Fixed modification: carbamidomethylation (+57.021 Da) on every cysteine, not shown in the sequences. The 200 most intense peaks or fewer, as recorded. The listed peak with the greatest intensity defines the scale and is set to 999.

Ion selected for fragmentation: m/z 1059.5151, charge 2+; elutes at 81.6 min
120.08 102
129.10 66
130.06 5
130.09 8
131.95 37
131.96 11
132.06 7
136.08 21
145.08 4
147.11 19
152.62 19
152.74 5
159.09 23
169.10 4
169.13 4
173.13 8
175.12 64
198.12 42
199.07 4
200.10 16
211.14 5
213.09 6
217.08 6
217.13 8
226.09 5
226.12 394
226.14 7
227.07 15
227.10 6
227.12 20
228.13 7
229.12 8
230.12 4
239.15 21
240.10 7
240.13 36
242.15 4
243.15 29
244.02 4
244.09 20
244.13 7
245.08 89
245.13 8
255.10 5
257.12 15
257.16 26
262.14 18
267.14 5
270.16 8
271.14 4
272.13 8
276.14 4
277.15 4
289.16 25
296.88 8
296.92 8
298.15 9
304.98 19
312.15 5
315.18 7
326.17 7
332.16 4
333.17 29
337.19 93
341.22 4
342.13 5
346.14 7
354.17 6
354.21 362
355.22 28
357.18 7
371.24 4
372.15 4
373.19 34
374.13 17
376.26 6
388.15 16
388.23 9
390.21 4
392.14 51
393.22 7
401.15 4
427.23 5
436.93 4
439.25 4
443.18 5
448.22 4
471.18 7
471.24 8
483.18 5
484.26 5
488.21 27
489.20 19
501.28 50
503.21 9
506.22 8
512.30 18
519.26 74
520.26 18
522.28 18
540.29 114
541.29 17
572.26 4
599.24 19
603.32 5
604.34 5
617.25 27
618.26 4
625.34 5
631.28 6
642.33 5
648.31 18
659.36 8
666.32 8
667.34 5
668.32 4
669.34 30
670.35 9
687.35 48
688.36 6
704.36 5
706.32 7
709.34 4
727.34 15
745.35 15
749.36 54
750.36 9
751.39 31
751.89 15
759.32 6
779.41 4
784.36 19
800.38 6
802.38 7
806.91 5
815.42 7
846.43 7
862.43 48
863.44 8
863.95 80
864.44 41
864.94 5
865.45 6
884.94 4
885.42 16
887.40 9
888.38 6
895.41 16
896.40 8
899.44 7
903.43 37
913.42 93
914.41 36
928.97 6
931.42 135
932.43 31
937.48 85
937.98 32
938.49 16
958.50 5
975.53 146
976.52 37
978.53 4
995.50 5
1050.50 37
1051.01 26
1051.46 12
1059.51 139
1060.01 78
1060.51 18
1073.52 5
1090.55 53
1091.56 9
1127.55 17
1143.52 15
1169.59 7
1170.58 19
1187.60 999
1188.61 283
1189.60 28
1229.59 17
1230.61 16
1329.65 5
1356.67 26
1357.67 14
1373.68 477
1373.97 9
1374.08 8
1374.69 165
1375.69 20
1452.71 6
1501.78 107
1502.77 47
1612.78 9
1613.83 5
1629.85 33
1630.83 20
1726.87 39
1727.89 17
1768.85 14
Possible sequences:
1) EDFPQKWPDLLTEMVNR - 99%
Calculated mass: 2117.0252 Da; Cleavages seen: 15 of 16; Protein match: Exportin-2 (Cse1l, Q9ERK4); Residues: 121-137; Order taken from the database: E1-D2
Peak identities:
- y10, 1187.60
- y11, 1373.68
- int(PQ), 226.12
- int(PQK), 354.21
- y10 13C, 1188.61
- y11 13C, 1374.69
- y8, 975.53
- parent++, 1059.51
- b7, 931.42
- int(PQKW), 540.29
- y12, 1501.78
- F immonium, 120.08
- b7-H2O, 913.42
- b2, 245.08
- y15++, 937.48
- y14++, 863.95
- parent++ 13C, 1060.01
- y4, 519.26
- y1, 175.12
- y6, 749.36
- y9, 1090.55
- b3, 392.14
- int(FPQK), 501.28
- y7, 862.43
- y11++, 687.35
- y12 13C, 1502.77
- int(PQ-CO), 198.12
- y14++ 13C, 864.44
- y14, 1726.87
- y8 13C, 976.52
- parent-H2O++, 1050.50
- a7, 903.43
- b7-H2O 13C, 914.41
- int(FPQ), 373.19
- y13, 1629.85
- y15++ 13C, 937.98
- y12++, 751.39
- b7 13C, 932.43
- int(PDLLTE), 669.34
- int(PQK) 13C, 355.22
- int(DFPQ), 488.21
- b5, 617.25
- y11-NH3, 1356.67
- int(QK), 257.16
- y2, 289.16
- W immonium, 159.09
- y11 13C2, 1375.69
- y10-NH3, 1170.58
- b4, 489.20
- b5-H2O, 599.24
- y5, 648.31
- parent++ 13C2, 1060.51
- b3-H2O, 374.13
- int(PQKW) 13C, 541.29
- y14 13C, 1727.89
- y15++ 13C2, 938.49
- b6, 745.35
- b2-H2O, 227.07
- y12++ 13C, 751.89
- b9, 1143.52
- b6-H2O, 727.34
- y11-NH3 13C, 1357.67
- int(PDLLTE) 13C, 670.35
- y6 13C, 750.36
- y3, 388.23
- y2-NH3, 272.13
- y7 13C, 863.44
- b8-NH3++, 506.22
- int(DL), 229.12
- int(FP), 245.13
- int(FP-CO), 217.13
- y10-H2O, 1169.59
- int(KW), 315.18
- y13++, 815.42
- int(PDL), 326.17
- y15-NH3++, 928.97
- b12-H2O, 1452.71
- a2, 217.08
- int(PD), 213.09
- b13++, 800.38
- y5-NH3, 631.28
- y14++ 13C2, 864.94
- y9-NH3, 1073.52
- y8-NH3, 958.50
- y13-NH3++, 806.91
- int(PDLL), 439.25
- b5 13C, 618.26
- b9++, 572.26

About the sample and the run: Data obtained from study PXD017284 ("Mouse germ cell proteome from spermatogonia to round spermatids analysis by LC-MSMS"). Taxonomy: Mus musculus. Conditions of this sample: material: male germ cells; fraction: fraction 3. Proteins were proteolysed with trypsin. Mass spectrometer Q Exactive HF, fragmentation HCD.